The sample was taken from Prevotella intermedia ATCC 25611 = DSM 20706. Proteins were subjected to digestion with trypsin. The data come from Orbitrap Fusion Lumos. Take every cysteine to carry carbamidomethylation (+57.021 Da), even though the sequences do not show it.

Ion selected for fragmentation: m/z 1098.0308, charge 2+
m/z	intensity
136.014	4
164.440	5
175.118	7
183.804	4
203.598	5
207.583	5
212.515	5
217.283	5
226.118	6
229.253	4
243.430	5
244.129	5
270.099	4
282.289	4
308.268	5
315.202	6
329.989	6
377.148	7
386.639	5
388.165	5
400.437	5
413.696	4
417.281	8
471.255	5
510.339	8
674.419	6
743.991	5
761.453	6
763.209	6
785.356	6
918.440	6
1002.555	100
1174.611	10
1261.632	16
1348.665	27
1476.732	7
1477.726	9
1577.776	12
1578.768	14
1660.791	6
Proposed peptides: unidentified
Neutral mass: 2194.047 Da